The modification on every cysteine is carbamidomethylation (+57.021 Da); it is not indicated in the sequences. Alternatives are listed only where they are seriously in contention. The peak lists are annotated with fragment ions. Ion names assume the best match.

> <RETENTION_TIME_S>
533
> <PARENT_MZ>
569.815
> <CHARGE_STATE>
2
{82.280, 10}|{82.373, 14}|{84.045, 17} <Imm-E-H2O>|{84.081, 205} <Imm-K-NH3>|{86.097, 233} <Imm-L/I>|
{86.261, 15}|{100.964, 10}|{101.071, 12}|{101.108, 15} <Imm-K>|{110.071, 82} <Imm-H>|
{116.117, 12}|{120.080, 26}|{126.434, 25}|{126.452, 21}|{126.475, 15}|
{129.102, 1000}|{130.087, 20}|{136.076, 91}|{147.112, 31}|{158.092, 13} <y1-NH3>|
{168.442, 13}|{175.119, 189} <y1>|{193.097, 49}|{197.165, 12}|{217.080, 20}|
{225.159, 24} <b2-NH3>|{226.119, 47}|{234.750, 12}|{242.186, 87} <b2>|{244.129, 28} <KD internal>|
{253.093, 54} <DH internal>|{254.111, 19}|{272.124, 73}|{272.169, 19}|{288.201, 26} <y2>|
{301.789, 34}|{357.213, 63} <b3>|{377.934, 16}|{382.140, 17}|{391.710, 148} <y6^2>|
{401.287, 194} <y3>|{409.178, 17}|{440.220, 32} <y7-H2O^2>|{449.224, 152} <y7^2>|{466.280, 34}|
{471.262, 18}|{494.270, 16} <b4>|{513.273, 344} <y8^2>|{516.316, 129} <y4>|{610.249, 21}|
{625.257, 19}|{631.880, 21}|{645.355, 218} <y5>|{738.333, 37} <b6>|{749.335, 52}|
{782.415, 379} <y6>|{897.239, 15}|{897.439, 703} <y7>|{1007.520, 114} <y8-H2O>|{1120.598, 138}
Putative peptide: IKDHEDLLR (confident)
Calculated mass: 1137.6142 Da
Cleavages seen: 8 of 8
Protein match: SPT3 protein (SMACR_01829, A0A8S9A0L7)
Organism: Sordaria macrospora
Measured neutral mass: 1137.615 Da

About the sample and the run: The biological material was derived from Sordaria macrospora. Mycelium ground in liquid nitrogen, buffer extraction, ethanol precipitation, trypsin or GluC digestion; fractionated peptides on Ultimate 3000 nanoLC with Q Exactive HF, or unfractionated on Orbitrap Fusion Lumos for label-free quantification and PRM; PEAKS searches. The sample: strain: R19027 (wild type); genotype: wild type; genome: PRJNA391581; material: mycelium; time: 7 days; medium: BMM liquid medium; method: trypsin digestion, pH 8. Enzyme used for proteolysis: trypsin.